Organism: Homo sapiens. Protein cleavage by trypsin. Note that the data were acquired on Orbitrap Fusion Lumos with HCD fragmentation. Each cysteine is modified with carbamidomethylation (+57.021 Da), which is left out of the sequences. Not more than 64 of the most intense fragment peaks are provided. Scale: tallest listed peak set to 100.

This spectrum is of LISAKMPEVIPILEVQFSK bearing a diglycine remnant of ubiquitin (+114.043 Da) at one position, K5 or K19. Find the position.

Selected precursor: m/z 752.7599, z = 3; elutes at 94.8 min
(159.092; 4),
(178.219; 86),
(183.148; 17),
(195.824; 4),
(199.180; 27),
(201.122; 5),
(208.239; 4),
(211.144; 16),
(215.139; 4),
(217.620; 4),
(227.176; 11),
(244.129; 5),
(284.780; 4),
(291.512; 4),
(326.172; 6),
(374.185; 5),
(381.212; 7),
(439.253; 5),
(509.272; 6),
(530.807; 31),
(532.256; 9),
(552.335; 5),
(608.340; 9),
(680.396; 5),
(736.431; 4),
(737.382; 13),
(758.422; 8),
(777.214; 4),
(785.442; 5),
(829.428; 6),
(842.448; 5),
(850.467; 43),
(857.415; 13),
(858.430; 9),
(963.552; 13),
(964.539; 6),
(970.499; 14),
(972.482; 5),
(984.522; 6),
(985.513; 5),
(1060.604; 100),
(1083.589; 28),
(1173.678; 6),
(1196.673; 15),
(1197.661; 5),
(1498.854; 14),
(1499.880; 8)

It is on K5, making the peptide LISAK[+114.0429]MPEVIPILEVQFSK. Evidence: y9 2+ at 530.807, y7 at 850.467 and y9 at 1060.604. Fits K5. Does not fit K19.

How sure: firm, 99%
Annotation: 183.148 [internal IP-CO]; 199.180 [a2]; 201.122 [internal IS]; 211.144 [internal IP]; 227.176 [b2]; 326.172 [internal PEV]; 374.185 [internal K[+114.0429]M]; 381.212 [y3]; 439.253 [internal PEVI]; 509.272 [y4]; 530.807 [y9 2+]; 532.256 [internal SAK[+114.0429]M]; 552.335 [internal PILEV]; 608.340 [y5]; 680.396 [internal PILEVQ]; 737.382 [y6]; 758.422 [b6]; 850.467 [y7]; 963.552 [y8]; 984.522 [b8]; 1060.604 [y9]; 1083.589 [b9]; 1173.678 [y10]; 1196.673 [b10]; 1498.854 [y13]